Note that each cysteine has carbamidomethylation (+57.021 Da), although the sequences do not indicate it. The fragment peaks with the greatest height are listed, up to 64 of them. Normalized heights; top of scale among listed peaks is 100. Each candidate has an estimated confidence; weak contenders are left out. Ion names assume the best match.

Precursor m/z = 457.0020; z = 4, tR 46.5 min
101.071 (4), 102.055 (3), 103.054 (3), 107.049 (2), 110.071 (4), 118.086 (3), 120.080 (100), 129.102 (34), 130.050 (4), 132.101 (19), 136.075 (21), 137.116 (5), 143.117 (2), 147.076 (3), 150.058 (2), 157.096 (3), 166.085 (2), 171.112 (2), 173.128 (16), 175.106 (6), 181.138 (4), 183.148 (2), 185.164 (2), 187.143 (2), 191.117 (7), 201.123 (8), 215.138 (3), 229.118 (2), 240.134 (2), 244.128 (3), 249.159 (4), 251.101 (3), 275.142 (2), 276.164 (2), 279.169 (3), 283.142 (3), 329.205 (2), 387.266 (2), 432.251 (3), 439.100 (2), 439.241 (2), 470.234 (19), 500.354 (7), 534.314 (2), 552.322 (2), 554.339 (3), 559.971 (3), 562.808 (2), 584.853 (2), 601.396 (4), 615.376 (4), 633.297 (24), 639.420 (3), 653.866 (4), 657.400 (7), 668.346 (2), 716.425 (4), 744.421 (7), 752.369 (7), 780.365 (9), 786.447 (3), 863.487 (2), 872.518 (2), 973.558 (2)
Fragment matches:
102.055  imm(E)
120.080  imm(F)
132.101  y1
136.075  imm(Y)
187.143  internal-LT-CO
191.117  a2
201.123  internal-DL-CO
215.138  internal-LT
229.118  internal-DL
244.128  internal-DK
387.266  y3
500.354  y4
559.971  y15^3+
615.376  y5
653.866  y11^2+
744.421  y6
872.518  y7
973.558  y8
Best match: FAGDKGYLTKEDLRVL
Match confidence: confident, 99%
Modified residues: none
Theoretical neutral mass: 1823.9781 Da
Precursor mass error: +0.4 ppm
Intensity explained: 47%
Bonds covered: 9 of 15
Protein match: Protein S100-A10 (S100A10, P60903)

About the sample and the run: Organism(s): Homo sapiens. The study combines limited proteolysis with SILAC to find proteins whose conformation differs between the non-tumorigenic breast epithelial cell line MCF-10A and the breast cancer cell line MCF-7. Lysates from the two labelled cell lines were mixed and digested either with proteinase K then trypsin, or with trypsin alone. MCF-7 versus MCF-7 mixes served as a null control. The data were collected using HCD fragmentation.